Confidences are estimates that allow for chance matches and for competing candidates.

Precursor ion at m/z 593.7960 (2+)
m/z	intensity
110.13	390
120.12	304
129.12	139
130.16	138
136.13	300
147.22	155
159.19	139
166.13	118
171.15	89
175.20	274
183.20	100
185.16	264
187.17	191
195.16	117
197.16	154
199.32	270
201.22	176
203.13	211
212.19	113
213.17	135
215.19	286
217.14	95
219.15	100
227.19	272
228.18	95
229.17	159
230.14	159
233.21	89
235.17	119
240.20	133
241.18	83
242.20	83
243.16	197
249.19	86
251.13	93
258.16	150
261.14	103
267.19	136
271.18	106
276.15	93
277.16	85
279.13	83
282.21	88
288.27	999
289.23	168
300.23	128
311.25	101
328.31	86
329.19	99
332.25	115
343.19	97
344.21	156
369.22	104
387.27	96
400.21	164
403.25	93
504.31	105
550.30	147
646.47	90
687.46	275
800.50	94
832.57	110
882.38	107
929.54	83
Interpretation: QEEIHFDLR
Confidence: confident
Modified residues: none
Formula: C52H79N15O17
Theoretical neutral mass: 1185.5778 Da
Matched intensity: 36%
Cleavages seen: 7 of 8
Source protein: Laminin subunit alpha (LOC412663, A0A7M7MR84)
Protein's organism: Apis mellifera
Residues whose order the peaks leave open: Q1-E2
Marked peaks: [(110.13, "imm(H)"), (120.12, "imm(F)"), (175.20, "y1"), (230.14, "a2"), (240.20, "b2-H2O"), (258.16, "b2"), (271.18, "y2-NH3"), (288.27, "y2"), (344.21, "y5++"), (369.22, "b3-H2O"), (387.27, "b3"), (403.25, "y3"), (550.30, "y4"), (687.46, "y5"), (800.50, "y6"), (882.38, "b7-NH3"), (929.54, "y7")]

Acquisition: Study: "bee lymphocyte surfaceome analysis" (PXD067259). Species: Apis mellifera. Conditions of this sample: material: hemocytes; extract: cell-surface tryptic shaving peptides. The protein sample was treated with trypsin for digestion. Peptides were fragmented with HCD and the spectra were recorded on Orbitrap Exploris 240. Expect fragment mass errors of up to 0.5 m/z.